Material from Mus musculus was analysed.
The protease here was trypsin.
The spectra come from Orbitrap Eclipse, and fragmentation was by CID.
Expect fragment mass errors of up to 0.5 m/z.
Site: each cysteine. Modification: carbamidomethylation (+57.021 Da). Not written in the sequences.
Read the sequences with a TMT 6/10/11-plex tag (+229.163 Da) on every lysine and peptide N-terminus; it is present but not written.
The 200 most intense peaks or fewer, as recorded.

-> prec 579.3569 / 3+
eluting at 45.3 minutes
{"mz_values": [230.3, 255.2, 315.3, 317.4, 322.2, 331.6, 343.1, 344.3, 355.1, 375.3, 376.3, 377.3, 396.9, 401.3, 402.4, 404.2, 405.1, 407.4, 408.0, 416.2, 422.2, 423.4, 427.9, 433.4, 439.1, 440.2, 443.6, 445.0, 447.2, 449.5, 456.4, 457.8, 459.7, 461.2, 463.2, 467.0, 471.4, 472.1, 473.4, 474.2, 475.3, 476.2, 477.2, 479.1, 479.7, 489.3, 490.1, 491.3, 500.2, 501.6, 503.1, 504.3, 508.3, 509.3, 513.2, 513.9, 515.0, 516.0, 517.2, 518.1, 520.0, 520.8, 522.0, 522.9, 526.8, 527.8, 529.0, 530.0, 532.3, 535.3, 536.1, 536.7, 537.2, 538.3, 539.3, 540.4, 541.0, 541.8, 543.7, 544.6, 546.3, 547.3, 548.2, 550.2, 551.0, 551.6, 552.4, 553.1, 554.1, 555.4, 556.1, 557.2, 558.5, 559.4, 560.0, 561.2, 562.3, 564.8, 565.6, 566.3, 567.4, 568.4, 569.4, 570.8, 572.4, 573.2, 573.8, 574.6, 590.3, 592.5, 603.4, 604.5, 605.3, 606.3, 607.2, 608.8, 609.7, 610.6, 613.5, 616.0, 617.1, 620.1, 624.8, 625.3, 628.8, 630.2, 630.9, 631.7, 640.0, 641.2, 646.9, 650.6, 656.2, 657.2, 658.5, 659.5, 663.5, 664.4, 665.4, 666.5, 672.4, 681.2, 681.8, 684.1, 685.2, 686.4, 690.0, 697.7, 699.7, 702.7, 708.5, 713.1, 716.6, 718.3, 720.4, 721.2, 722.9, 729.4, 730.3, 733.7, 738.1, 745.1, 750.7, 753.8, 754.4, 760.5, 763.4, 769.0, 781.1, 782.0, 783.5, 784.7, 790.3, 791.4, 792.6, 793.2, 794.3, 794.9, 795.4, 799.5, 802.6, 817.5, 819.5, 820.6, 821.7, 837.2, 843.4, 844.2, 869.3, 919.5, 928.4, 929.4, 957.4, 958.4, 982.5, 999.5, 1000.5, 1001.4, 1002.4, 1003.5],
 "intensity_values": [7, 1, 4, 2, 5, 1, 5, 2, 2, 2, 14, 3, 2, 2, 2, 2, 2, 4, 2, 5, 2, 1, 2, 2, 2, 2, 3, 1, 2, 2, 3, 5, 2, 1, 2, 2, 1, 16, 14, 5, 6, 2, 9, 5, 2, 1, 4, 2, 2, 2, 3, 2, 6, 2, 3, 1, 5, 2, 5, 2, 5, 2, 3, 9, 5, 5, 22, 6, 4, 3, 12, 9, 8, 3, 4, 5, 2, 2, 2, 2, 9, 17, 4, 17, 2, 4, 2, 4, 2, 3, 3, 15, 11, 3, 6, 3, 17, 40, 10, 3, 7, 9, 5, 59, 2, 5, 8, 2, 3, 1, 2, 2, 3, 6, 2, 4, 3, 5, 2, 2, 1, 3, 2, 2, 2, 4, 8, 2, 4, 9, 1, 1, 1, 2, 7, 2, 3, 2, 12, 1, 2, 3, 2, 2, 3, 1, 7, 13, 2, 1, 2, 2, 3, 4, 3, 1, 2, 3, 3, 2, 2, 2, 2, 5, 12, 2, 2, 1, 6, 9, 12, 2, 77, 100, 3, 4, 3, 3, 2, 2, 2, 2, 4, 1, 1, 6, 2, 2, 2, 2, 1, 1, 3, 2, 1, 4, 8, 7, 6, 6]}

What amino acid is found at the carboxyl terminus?
Lysine [K].

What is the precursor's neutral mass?
The calculation (m/z − 1.00728) × 3 returns 1735.049 Da.

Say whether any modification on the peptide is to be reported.
No, none.

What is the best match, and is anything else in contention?
LLKEEGMTK
Confidence in the match: 0.99

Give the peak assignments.
376.3: y1 | 377.3: y1 isotope | 456.4: b2 | 472.1: b4^2 | 477.2: y2 | 536.7: b5^2 | 564.8: b6^2 | 573.8: precursor-H2O^3 | 641.2: y7^2 | 665.4: y4 | 666.5: y4 isotope | 697.7: y8^2

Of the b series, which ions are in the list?
b2, b4, b5 and b6.

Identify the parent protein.
Eukaryotic initiation factor 4A-III (Eif4a3l2, A0A0N4SVP8), residues 17 to 25.